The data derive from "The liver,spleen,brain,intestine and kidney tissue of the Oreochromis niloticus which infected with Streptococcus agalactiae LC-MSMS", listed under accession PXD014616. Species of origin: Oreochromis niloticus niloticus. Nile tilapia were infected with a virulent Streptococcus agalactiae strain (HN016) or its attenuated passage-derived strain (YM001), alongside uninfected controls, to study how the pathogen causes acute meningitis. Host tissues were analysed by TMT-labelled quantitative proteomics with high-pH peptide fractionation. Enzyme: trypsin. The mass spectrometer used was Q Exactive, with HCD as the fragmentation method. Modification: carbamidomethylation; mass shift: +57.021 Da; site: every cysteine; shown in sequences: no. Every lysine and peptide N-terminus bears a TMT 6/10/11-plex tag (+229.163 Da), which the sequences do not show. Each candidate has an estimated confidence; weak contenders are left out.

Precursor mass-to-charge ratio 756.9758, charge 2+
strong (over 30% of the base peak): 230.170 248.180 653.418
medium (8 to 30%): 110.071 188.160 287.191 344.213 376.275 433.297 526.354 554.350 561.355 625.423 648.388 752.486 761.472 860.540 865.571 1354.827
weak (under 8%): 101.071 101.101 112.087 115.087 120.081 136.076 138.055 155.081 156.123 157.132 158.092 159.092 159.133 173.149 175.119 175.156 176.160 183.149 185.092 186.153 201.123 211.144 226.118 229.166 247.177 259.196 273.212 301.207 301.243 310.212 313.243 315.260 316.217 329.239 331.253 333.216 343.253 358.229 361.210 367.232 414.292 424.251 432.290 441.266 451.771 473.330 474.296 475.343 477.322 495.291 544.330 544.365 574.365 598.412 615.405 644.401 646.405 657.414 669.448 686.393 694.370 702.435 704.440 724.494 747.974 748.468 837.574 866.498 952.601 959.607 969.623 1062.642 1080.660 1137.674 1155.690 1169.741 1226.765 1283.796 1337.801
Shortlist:
1) GGPLVVISQGK | 99%
PTMs: only the fixed ones | Molecular formula: C63[13C]8H123N15[15N]2O18 | Bond coverage: 10 of 10 | Observed mass: 1511.937 Da
Peak assignments:
m/z 101.071: Q immonium
m/z 230.170: tag ion
m/z 259.196: a1
m/z 287.191: b1
m/z 310.212: PLV internal
m/z 316.217: a2
m/z 344.213: b2
m/z 367.232: GPLV internal
m/z 376.275: y1
m/z 433.297: y2
m/z 441.266: b3
m/z 526.354: a4
m/z 544.330: y3-NH3
m/z 554.350: b4
m/z 561.355: y3
m/z 625.423: a5
m/z 648.388: y4
m/z 653.418: b5
m/z 724.494: a6
m/z 747.974: parent-H2O²⁺
m/z 748.468: parent-NH3²⁺
m/z 752.486: b6
m/z 761.472: y5
m/z 837.574: a7
m/z 860.540: y6
m/z 865.571: b7
m/z 952.601: b8
m/z 959.607: y7
m/z 1062.642: b9-H2O
m/z 1080.660: b9
m/z 1137.674: b10
m/z 1169.741: y9
m/z 1226.765: y10